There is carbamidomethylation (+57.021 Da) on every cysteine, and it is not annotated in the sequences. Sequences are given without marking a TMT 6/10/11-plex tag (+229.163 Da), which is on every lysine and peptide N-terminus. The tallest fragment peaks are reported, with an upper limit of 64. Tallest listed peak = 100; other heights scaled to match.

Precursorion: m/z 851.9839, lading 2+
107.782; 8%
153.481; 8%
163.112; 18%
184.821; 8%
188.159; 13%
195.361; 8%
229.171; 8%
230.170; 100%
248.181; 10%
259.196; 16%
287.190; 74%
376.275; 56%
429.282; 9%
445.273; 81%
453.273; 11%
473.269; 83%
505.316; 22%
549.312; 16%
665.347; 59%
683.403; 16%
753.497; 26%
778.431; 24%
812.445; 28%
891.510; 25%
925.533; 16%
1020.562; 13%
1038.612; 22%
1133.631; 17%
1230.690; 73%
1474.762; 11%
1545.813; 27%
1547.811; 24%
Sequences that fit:
1. GWPLELICEK, 0.50
2. GWPLELLCEK, 0.50
Fragment assignments for the first candidate:
m/z 230.17: cleaved tag
m/z 259.20: a1
m/z 287.19: b1
m/z 376.28: y1
m/z 445.27: a2
m/z 473.27: b2
m/z 505.32: y2
m/z 665.35: y3
m/z 683.40: b4
m/z 778.43: y4
m/z 812.45: b5
m/z 891.51: y5
m/z 925.53: b6
m/z 1020.56: y6
m/z 1038.61: b7
m/z 1133.63: y7
m/z 1230.69: y8

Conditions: Species: Gallus gallus. The sample: strain: specific-pathogen-free chicken; material: bursa of Fabricius; fraction: 5. Protein cleavage by trypsin. Acquisition details: instrument Q Exactive Plus, fragmentation HCD.